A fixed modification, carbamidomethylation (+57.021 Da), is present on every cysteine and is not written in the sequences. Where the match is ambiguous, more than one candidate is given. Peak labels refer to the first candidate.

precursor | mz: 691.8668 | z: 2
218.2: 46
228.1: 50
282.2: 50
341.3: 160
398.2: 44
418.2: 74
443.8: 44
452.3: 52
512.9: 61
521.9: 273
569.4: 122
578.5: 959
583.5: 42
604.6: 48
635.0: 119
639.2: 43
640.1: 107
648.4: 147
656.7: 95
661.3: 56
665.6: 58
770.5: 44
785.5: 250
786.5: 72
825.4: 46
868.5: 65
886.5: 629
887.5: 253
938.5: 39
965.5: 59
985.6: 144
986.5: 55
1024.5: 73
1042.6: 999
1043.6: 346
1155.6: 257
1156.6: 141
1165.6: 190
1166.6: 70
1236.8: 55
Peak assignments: 218.2 is y2, 418.2 is y4, 648.4 is y6, 785.5 is y7, 886.5 is y8, 443.8 is y8^2, 985.6 is y9, 1042.6 is y10, 521.9 is y10^2, 1155.6 is y11, 578.5 is y11^2, 635.0 is y12^2, 228.1 is b2, 341.3 is b3, 398.2 is b4, 965.5 is b9, 1165.6 is b11, 583.5 is b11^2, 1236.8 is b12, 868.5 is y8-H2O, 1024.5 is y10-H2O, 512.9 is y10-H2O^2, 569.4 is y11-H2O^2, 786.5 is y7 iso1, 887.5 is y8 iso1, 986.5 is y9 iso1, 1043.6 is y10 iso1, 1156.6 is y11 iso1, 1166.6 is b11 iso1
Suggested sequence: NLIGVTHTEAEAK
Confidence: 0.99
Could also be: -
Formula: C59H99N17O21 | Calculated monoisotopic mass: 1381.7201 Da | Precursor mass error: -0.8 ppm | Intensity explained: 90% | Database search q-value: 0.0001 | From protein: Cytochrome c (D0VX26) | Location: 50-62 | Stretches of unproven order: T8-E9, A10-E11

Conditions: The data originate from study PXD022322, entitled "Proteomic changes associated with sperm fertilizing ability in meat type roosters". Sample origin: Gallus gallus. Experimental condition: material: spermatozoa. The digestion used trypsin. What were the spectra measured on? LTQ Orbitrap Velos. Fragment masses are of low resolution, good to about 0.5 m/z.